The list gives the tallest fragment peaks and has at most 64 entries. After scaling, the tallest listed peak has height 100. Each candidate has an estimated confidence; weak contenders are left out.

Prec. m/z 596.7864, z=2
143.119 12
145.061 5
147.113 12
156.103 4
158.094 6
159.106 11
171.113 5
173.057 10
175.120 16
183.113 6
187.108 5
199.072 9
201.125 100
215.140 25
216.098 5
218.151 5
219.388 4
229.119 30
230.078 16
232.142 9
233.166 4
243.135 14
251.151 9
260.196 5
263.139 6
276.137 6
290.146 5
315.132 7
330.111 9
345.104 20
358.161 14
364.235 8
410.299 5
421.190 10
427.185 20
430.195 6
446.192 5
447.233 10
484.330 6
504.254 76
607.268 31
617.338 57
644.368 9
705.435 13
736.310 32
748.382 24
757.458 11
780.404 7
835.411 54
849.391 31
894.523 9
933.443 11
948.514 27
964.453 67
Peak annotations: y1 at 175.120, y2 at 232.142, y4 at 447.233, y5 at 504.254, y6 at 617.338, y7 at 748.382, y8 at 835.411, y9 at 964.453, b2 at 229.119, b3 at 358.161, y1-NH3 at 158.094, b4-H2O at 427.185, a2 at 201.125, int(LG-CO) at 143.119, int(GS) at 145.061, int(LG) at 171.113, int(IE-CO) at 215.140, int(SQ) at 216.098, int(IE) at 243.135
Peptide candidates:
1. DIESMLGSQGR (prob. 99%)
PTMs: none | Elemental formula: C47H81N15O19S | Monoisotopic mass: 1191.5554 Da | Mass error: +2.4 ppm | Backbone bonds with an ion: 8 of 10 | Residues the ladder does not order: D1-I2, S8-Q9

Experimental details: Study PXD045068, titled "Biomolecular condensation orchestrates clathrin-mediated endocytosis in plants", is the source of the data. Taxon: Arabidopsis thaliana. The sample: strain: PSB-D; material: cell suspension culture. Digestion was done with trypsin. Source instrument: Q Exactive.